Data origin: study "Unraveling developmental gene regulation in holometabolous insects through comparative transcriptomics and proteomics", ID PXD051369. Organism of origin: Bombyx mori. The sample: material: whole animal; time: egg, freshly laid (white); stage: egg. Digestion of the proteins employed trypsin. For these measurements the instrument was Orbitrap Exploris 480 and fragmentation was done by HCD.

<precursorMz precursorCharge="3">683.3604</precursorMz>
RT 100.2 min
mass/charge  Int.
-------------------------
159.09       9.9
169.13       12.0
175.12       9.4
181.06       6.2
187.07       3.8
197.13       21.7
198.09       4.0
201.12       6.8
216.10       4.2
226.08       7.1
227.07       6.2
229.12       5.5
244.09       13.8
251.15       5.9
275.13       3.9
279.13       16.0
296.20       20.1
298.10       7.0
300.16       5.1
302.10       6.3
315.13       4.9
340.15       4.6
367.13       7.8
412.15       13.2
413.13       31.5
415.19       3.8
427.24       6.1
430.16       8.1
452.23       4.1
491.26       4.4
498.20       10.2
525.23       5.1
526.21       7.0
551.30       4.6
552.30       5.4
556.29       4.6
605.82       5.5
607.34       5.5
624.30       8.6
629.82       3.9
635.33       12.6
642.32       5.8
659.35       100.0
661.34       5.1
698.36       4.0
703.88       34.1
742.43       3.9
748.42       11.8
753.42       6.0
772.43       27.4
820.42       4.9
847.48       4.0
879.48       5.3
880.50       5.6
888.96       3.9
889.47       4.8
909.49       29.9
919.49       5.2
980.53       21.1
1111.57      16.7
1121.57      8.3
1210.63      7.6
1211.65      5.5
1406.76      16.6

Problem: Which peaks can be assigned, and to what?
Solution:
169.13: int VP-CO
175.12: y1
187.07: int DA
197.13: int VP
201.12: int DI-CO
216.10: a2
226.08: b2-H2O
227.07: b2-NH3
229.12: int DI
244.09: b2
251.15: int HL
296.20: int VPV
298.10: b3-NH3
300.16: int ADI
302.10: int DAD
315.13: b3
340.15: int MAH
412.15: b4-H2O
413.13: b4-NH3
415.19: int DADI
427.24: int PVVM
430.16: b4
491.26: y5
525.23: b5-H2O
526.21: b5-NH3
556.29: y11++
605.82: y12++
624.30: b6-H2O
629.82: b12-H2O++
635.33: int PVVMAH
642.32: y7-NH3
659.35: y7
703.88: y14++
753.42: y15++
772.43: y8
820.42: b8-H2O
909.49: y9
919.49: b9-H2O
980.53: y10
1111.57: y11
1121.57: b11-H2O
1210.63: y12
1406.76: y14

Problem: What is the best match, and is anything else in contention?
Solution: QDADIVPVVMAHLPAGTSAR
Certainty: 0.99

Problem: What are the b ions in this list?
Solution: b2, b3 and b4.

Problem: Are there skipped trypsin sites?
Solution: Count: 0.

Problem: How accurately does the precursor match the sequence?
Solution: Compared with the calculated m/z (683.3580), the error amounts to +3.6 ppm.

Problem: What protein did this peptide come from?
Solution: Egg-specific protein (693022, Q17219), residues 430 to 449.